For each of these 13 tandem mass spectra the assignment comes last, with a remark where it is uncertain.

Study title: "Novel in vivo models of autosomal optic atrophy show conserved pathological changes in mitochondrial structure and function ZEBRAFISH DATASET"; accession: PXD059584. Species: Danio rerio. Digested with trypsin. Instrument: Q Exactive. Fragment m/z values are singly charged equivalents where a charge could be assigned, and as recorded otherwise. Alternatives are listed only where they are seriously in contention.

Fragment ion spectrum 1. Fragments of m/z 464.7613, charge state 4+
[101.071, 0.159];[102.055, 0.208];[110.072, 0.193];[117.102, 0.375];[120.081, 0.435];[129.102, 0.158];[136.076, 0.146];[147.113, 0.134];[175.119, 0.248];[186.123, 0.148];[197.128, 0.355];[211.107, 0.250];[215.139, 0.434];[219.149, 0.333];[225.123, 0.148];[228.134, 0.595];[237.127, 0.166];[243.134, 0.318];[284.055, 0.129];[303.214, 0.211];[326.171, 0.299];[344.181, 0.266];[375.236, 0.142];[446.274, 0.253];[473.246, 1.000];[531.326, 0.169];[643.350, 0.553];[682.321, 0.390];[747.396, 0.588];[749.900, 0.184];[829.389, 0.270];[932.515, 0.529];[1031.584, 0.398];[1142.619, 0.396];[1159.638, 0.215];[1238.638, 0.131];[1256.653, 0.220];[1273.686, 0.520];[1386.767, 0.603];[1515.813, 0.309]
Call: VQLELNQVK[Carbamidomethyl]SEIDRK
Probability correct: 90%
Share of listed intensity explained: 54%
Neutral mass: 1855.016 Da
Interpreted peaks: 101.071 is imm(Q), 102.055 is imm(E), 129.102 is y1-H2O+, 147.113 is y1+, 211.107 is b2-NH3+, 215.139 is internal LE-CO, 225.123 is internal LE-H2O, 228.134 is b2+, 243.134 is internal LE, 303.214 is y2+, 531.326 is y4+, 747.396 is y6+, 749.900 is y12-NH3++, 932.515 is y7+, 1031.584 is y8+, 1142.619 is y9-NH3+, 1159.638 is y9+, 1256.653 is y10-NH3+, 1273.686 is y10+, 1386.767 is y11+, 1515.813 is y12+

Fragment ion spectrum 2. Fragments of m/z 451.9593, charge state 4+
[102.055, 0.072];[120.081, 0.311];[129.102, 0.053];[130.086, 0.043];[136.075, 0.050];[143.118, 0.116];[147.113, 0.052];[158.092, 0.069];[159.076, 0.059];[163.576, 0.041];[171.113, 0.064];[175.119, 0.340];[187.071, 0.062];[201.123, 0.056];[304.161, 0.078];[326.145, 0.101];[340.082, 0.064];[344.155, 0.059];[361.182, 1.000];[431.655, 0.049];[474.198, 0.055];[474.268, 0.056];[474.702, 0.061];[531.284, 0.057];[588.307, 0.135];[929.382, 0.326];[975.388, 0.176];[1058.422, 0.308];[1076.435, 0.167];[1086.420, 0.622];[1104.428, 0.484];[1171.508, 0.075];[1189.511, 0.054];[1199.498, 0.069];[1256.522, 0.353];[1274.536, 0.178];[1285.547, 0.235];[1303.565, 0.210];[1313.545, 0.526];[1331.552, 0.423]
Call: EAFQNAYLELGGLGER with a calcium ion in place of two protons (+37.947 Da); the site is not settled
Probability correct: 90%
Neutral mass: 1803.808 Da
Interpreted peaks: 102.055 is imm(E), 120.081 is imm(F), 136.075 is imm(Y), 143.118 is internal LG-CO, 158.092 is y1-NH3+, 159.076 is internal GE-CO, 171.113 is internal LG, 175.119 is y1+, 187.071 is internal GE, 304.161 is y2+, 344.155 is y3-NH3+, 361.182 is y3+, 474.268 is y4+, 531.284 is y5+, 588.307 is y6+, 975.388 is b8+, 1076.435 is a9+, 1086.420 is b9-H2O+, 1104.428 is b9+, 1199.498 is b10-H2O+, 1256.522 is b11-H2O+, 1274.536 is b11+, 1303.565 is a12+, 1313.545 is b12-H2O+, 1331.552 is b12+

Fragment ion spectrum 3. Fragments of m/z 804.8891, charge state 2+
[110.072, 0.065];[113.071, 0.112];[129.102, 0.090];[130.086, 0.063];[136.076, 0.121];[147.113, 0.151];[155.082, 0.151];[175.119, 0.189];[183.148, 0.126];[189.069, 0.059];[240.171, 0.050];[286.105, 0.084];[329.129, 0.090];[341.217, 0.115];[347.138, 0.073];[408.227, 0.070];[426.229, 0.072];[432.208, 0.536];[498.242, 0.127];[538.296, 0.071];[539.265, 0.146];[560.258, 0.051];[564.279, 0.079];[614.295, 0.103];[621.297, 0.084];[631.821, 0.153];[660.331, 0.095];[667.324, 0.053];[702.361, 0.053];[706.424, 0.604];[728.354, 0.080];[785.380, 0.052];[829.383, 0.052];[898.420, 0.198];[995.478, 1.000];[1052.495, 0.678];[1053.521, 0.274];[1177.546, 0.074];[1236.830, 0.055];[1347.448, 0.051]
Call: GMTGPIGPP[Oxidation]GPAGAP[Oxidation]GDK
Probability correct: 75%
Neutral mass: 1607.764 Da
Interpreted peaks: 129.102 is y1-H2O+, 130.086 is y1-NH3+, 147.113 is y1+, 155.082 is internal GP, 189.069 is b2+, 286.105 is internal P[Oxidation]GD, 329.129 is b4-H2O+, 347.138 is b4+, 432.208 is y4+, 498.242 is y11++, 539.265 is b6-H2O+, 614.295 is b7+, 631.821 is y14++, 660.331 is y15++, 728.354 is y8+, 785.380 is y9+, 898.420 is y10+, 995.478 is y11+, 1052.495 is y12+

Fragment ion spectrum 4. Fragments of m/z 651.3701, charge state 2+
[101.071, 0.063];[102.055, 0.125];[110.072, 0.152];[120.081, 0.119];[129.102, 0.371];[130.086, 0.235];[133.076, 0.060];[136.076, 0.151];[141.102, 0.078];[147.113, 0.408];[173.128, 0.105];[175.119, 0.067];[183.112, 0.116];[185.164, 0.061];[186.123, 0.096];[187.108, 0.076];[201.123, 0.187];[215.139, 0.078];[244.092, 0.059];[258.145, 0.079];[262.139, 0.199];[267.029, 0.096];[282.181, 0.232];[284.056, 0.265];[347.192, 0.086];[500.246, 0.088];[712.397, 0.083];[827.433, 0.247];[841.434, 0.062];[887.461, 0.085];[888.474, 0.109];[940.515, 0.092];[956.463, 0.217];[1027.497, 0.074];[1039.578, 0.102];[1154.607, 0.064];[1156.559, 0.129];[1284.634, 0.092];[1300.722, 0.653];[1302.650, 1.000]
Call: NVTRLQDLVDK isolated at M+1
Probability correct: 90%
Share of listed intensity explained: 39%
Neutral mass: 1300.726 Da (M+1 peak)
Interpreted peaks: 101.071 is imm(Q), 129.102 is y1-H2O+, 130.086 is y1-NH3+, 147.113 is y1+, 186.123 is a2+, 262.139 is y2+, 712.397 is b6+, 827.433 is b7+, 940.515 is b8+, 1039.578 is b9+, 1154.607 is b10+, 1300.722 is precursor+

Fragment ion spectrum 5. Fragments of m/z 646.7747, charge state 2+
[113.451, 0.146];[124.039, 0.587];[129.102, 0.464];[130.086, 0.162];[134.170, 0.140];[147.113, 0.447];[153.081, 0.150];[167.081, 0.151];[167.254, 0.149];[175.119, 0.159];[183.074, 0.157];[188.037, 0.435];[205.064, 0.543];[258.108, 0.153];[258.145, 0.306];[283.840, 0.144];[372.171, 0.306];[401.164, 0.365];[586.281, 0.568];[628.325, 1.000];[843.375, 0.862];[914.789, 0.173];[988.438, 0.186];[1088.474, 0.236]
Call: GM[Oxidation]TGSP[Oxidation]GSP[Oxidation]GPDGK
Probability correct: 35%
Neutral mass: 1291.535 Da
Interpreted peaks: 129.102 is y1-H2O+, 130.086 is y1-NH3+, 147.113 is y1+, 205.064 is b2+, 258.108 is internal GSP[Oxidation], 586.281 is y6+, 843.375 is y9+, 1088.474 is y12+

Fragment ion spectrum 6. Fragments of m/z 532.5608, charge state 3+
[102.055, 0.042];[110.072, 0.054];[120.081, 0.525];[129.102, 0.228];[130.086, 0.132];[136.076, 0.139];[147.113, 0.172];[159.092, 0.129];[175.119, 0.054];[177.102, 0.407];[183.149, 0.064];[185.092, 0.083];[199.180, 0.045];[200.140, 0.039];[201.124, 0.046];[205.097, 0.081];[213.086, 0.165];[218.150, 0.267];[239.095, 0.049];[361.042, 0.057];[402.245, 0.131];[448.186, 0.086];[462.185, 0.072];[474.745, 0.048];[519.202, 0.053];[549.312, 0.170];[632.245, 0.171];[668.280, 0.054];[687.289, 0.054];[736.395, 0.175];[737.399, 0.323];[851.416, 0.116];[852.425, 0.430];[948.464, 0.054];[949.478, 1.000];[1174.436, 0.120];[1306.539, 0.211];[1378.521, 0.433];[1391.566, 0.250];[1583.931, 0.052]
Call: GFGFVTFENPEDAK with a calcium ion in place of two protons (+37.947 Da); the site is not settled
Probability correct: 40%
Neutral mass: 1594.661 Da
Interpreted peaks: 102.055 is imm(E), 120.081 is imm(F), 129.102 is y1-H2O+, 130.086 is y1-NH3+, 147.113 is y1+, 177.102 is a2+, 200.140 is y2-H2O+, 201.124 is y2-NH3+, 205.097 is b2+, 218.150 is y2+, 687.289 is y12-H2O++, 1378.521 is b12+, 1391.566 is y12+

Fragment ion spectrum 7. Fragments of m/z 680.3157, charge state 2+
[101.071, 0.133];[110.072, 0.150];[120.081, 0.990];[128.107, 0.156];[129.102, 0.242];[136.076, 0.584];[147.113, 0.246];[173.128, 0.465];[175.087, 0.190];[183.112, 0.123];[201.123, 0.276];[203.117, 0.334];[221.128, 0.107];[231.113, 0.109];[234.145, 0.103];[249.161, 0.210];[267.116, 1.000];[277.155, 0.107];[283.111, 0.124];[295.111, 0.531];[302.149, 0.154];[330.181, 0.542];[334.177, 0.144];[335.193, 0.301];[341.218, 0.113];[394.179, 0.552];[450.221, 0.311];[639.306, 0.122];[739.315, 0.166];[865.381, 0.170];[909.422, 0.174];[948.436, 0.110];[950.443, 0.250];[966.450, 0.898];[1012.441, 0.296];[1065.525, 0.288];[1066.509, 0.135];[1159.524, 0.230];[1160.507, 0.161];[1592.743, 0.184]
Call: M[Oxidation]FVGGLSW[Oxidation]DTSK
Probability correct: 75%
Neutral mass: 1358.617 Da
Interpreted peaks: 120.081 is imm(F), 129.102 is y1-H2O+, 147.113 is y1+, 173.128 is internal LS-CO, 183.112 is internal LS-H2O, 201.123 is internal LS, 231.113 is b2-CH4SO+, 234.145 is y2+, 267.116 is a2+, 295.111 is b2+, 330.181 is b3-CH4SO+, 335.193 is y3+, 394.179 is b3+, 450.221 is y4+, 739.315 is y6+, 909.422 is y8+, 948.436 is y9-H2O+, 966.450 is y9+, 1065.525 is y10+

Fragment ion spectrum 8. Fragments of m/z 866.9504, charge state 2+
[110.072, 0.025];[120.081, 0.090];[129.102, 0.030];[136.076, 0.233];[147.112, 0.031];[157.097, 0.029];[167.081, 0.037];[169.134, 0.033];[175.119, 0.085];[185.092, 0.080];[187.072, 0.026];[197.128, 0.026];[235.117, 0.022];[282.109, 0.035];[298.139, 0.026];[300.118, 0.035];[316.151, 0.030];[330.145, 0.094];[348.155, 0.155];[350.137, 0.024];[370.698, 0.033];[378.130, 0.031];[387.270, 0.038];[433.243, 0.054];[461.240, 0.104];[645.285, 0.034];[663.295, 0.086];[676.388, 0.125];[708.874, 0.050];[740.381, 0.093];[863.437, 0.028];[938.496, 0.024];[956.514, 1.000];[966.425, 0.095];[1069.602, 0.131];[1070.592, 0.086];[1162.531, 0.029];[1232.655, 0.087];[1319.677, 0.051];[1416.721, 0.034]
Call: ISDPSYLPTQQDVLR isolated at M+1
Probability correct: 99%
Share of listed intensity explained: 74%
Neutral mass: 1731.886 Da (M+1 peak)
Interpreted peaks: 136.076 is imm(Y), 157.097 is internal PS-CO, 167.081 is internal PS-H2O, 175.119 is y1+, 185.092 is internal PS, 282.109 is internal SDP-H2O, 298.139 is b3-H2O+, 300.118 is internal SDP, 316.151 is b3+, 330.145 is internal PSY-H2O, 348.155 is internal PSY, 387.270 is y3+, 461.240 is internal PSYL, 645.285 is b6-H2O+, 663.295 is b6+, 708.874 is y12++, 938.496 is y8-H2O+, 956.514 is y8+, 1069.602 is y9+, 1232.655 is y10+, 1319.677 is y11+, 1416.721 is y12+

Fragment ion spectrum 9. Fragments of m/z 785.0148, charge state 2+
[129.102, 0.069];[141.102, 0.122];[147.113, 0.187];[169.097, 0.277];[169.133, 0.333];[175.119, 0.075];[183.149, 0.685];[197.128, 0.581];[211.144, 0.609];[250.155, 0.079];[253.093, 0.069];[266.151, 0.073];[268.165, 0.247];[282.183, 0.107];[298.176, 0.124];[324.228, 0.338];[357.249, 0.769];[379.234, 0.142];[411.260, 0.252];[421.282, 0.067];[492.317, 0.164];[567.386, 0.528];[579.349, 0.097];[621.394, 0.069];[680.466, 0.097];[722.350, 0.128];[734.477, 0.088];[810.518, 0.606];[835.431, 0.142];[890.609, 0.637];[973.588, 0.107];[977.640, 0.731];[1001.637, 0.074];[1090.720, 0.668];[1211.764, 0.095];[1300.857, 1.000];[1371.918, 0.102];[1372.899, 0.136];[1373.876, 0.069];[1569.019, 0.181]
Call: VPAPILSPLLPLPLK isolated at M+1
Probability correct: 99%
Share of listed intensity explained: 84%
Neutral mass: 1568.015 Da (M+1 peak)
Interpreted peaks: 129.102 is y1-H2O+, 141.102 is internal PA-CO, 147.113 is y1+, 169.097 is internal PA, 169.133 is a2+, 183.149 is internal PI-CO, 197.128 is b2+, 211.144 is internal PI, 250.155 is b3-H2O+, 266.151 is internal PAP, 268.165 is b3+, 282.183 is internal API, 298.176 is internal LSP, 324.228 is internal PIL, 357.249 is y3+, 379.234 is internal PAPI, 411.260 is internal PILS, 421.282 is internal PLLP, 492.317 is internal PAPIL, 567.386 is y5+, 579.349 is internal PAPILS, 621.394 is internal PILSPL, 680.466 is y6+, 890.609 is y8+, 977.640 is y9+, 1001.637 is b10+, 1090.720 is y10+, 1211.764 is b12+, 1300.857 is y12+

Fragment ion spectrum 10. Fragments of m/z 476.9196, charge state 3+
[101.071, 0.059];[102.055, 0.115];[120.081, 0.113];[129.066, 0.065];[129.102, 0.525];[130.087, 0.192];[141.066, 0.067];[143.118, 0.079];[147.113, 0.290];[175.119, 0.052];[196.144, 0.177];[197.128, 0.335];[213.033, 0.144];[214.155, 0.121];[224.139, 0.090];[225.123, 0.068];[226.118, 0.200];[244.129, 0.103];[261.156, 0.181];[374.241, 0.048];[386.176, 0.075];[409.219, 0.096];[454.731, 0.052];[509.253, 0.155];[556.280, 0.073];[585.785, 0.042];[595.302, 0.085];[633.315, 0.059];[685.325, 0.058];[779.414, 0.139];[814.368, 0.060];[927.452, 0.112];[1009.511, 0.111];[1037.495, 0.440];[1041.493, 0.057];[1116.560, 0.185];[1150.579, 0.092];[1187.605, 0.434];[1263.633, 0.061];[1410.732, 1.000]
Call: QLAVRNDEELNK
Probability correct: 99%
Share of listed intensity explained: 53%
Neutral mass: 1427.737 Da
Interpreted peaks: 101.071 is a1+, 102.055 is imm(E), 129.102 is y1-H2O+, 130.087 is y1-NH3+, 147.113 is y1+, 214.155 is a2+, 224.139 is b2-H2O+, 225.123 is b2-NH3+, 244.129 is y2-NH3+, 261.156 is y2+, 374.241 is y3+, 386.176 is internal RND, 454.731 is b8-H2O++, 509.253 is y8++, 633.315 is b11-NH3++, 779.414 is b7-H2O+, 1037.495 is b9-H2O+, 1116.560 is y9+, 1150.579 is b10-H2O+, 1187.605 is y10+

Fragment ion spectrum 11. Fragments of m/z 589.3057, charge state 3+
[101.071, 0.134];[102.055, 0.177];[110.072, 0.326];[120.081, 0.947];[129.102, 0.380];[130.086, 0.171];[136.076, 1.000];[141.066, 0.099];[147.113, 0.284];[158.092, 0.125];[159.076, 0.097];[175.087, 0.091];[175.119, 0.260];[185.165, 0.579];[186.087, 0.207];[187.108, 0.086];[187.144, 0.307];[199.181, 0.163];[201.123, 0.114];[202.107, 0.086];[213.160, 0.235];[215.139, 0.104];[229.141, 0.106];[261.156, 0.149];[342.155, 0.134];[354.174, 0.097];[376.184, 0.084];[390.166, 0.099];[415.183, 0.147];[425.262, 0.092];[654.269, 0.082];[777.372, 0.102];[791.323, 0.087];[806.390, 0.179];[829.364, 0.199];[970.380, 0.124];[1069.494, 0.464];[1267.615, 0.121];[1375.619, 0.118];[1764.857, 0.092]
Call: VLNASVIPEGQFIDNK with a sodium ion in place of a proton (+21.982 Da); the site is not settled
Probability correct: 40%
Neutral mass: 1764.895 Da
Interpreted peaks: 101.071 is imm(Q), 120.081 is imm(F), 129.102 is y1-H2O+, 130.086 is y1-NH3+, 147.113 is y1+, 185.165 is a2+, 213.160 is b2+, 261.156 is y2+, 376.184 is y3+, 1069.494 is y9+

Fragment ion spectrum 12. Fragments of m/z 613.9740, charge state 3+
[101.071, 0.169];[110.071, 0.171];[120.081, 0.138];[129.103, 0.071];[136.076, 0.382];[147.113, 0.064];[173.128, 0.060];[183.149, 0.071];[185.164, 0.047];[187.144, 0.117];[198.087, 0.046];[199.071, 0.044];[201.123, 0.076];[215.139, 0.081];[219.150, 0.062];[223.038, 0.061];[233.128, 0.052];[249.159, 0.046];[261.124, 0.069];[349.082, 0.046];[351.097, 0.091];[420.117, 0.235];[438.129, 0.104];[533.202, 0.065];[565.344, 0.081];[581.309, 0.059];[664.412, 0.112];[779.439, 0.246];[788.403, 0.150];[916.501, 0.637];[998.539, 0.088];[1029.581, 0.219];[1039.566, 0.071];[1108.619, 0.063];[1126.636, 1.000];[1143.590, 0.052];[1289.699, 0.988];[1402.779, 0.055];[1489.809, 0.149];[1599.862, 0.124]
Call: AC[Trioxidation]QSIYPLHDVYVRK
Probability correct: 90%
Share of listed intensity explained: 83%
Neutral mass: 1838.900 Da
Interpreted peaks: 101.071 is imm(Q), 110.071 is imm(H), 129.103 is y1-H2O+, 136.076 is imm(Y), 147.113 is y1+, 173.128 is internal SI-CO, 201.123 is internal SI, 223.038 is b2+, 233.128 is internal YP-CO, 261.124 is internal YP, 351.097 is b3+, 420.117 is b4-H2O+, 438.129 is b4+, 533.202 is b5-H2O+, 565.344 is y4+, 664.412 is y5+, 779.439 is y6+, 916.501 is y7+, 1029.581 is y8+, 1108.619 is y9-H2O+, 1126.636 is y9+, 1289.699 is y10+, 1402.779 is y11+, 1489.809 is y12+, 1599.862 is y13-H2O+

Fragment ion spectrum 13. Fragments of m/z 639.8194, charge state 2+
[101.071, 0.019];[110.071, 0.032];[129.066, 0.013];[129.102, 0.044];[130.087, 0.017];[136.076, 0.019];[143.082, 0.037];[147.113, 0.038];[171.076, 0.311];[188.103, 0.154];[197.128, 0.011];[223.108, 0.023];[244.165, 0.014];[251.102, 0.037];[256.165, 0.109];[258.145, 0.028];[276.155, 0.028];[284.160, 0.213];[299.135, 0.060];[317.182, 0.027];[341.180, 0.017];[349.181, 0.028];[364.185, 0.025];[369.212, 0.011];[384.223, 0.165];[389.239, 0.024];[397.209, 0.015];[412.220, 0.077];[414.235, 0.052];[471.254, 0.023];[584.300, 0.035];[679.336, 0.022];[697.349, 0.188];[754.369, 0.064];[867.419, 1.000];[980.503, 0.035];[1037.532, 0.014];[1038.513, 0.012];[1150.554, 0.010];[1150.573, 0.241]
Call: GAP[Oxidation]GLP[Oxidation]GP[Oxidation]P[Oxidation]GPP[Oxidation]GK
Probability correct: 75%
Neutral mass: 1277.624 Da
Interpreted peaks: 101.071 is a2+, 129.066 is b2+, 129.102 is y1-H2O+, 130.087 is y1-NH3+, 143.082 is internal P[Oxidation]G-CO, 147.113 is y1+, 171.076 is internal P[Oxidation]G, 284.160 is internal P[Oxidation]GL, 299.135 is b4+, 317.182 is y3+, 341.180 is internal GLP[Oxidation]G, 349.181 is y7++, 384.223 is a5+, 397.209 is y4-NH3+, 412.220 is b5+, 414.235 is y4+, 471.254 is y5+, 584.300 is y6+, 697.349 is y7+, 754.369 is y8+, 867.419 is y9+, 980.503 is y10+, 1037.532 is y11+, 1150.573 is y12+